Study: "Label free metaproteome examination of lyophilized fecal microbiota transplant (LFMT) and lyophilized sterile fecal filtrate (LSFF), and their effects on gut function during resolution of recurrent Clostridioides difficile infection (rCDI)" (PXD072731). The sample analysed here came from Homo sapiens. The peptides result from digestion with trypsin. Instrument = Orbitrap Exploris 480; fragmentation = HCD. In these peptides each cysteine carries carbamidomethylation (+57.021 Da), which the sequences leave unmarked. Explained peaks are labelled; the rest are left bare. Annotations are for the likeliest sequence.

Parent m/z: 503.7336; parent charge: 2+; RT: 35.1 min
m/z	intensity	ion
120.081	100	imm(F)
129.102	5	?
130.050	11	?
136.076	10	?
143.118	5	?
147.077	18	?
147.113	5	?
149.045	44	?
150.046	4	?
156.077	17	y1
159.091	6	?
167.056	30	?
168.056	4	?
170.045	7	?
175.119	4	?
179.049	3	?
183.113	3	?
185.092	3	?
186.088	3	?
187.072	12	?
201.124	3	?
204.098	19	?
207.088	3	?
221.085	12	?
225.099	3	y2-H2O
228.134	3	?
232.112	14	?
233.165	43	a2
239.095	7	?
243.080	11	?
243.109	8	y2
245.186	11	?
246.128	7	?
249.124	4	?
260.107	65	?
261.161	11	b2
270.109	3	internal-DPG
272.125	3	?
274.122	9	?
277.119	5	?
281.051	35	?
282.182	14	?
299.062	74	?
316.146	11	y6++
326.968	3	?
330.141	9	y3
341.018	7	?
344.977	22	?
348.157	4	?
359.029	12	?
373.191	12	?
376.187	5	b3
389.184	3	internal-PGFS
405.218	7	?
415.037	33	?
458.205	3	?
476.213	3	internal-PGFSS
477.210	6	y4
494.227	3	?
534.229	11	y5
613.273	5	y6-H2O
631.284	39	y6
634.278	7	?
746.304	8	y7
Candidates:
#1 FLDPGFSSH (high)
Formula: C47H63N11O14
Theoretical neutral mass: 1005.4556 Da
Precursor mass error: -2.9 ppm
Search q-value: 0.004
Organism: Homo sapiens
Measured neutral mass: 1005.453 Da
Residues the ladder does not order: F1-L2